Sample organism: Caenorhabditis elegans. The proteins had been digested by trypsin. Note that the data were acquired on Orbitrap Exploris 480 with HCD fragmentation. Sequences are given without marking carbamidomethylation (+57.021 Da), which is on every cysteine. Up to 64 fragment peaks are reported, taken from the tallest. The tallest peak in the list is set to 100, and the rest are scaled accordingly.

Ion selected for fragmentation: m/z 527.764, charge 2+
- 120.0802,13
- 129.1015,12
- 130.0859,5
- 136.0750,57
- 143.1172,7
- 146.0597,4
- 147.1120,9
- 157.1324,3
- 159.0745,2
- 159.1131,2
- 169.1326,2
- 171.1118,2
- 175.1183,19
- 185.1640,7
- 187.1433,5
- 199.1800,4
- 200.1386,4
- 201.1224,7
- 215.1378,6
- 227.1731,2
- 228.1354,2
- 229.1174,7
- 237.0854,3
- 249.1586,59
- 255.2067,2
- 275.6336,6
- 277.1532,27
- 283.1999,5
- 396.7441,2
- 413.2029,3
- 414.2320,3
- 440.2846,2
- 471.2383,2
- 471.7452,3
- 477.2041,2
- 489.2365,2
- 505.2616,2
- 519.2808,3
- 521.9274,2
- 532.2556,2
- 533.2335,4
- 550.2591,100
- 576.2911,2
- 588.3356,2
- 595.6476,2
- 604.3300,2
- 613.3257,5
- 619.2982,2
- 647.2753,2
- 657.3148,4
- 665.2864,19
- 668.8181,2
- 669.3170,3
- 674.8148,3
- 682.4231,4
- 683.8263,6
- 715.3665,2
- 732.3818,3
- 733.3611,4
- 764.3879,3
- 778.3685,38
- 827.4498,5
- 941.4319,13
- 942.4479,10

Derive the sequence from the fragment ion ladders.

The precursor ion (m/z 527.764, charge 2+) has a neutral mass of 1053.513 Da.

y ladder as read from the C-terminus, with water plus a proton (19.018) as the base:
y1 175.1183: +156.1005 = R
y? 550.2591: +375.1408 = unidentified residues
y? 665.2864: +115.0273 = D
y? 778.3685: +113.0821 = L/I
y? 941.4319: +163.0634 = Y
MH+ exceeds the last y ion by 113.09, corresponding to L/I

b ladder, read from the N-terminal end, beginning with a proton (1.007):
b2 277.1532: +276.1459 = maybe L/I + Y; order not shown
b4 505.2616: +228.1084 = maybe D + L/I, or E + V, or M + P; order not shown

Combined: LYLD<gap 375.1408>R. These steps give only the mass of each gap. L stands for leucine or isoleucine, which have the same mass.

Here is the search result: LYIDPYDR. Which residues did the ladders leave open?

375.1408 Da is PYD, whose residues add up to 375.143.
The peptide's calculated mass is 1053.513 Da.

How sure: almost certain
Ion assignments: 550.2591 [y4] | 249.1586 [a2] | 136.0750 [Y immonium] | 778.3685 [y6] | 277.1532 [b2] | 175.1183 [y1] | 665.2864 [y5] | 941.4319 [y7] | 201.1224 [internal ID-CO] | 229.1174 [internal ID] | 275.6336 [y4^2] | 533.2335 [y4-NH3] | 505.2616 [b4] | 647.2753 [y5-H2O]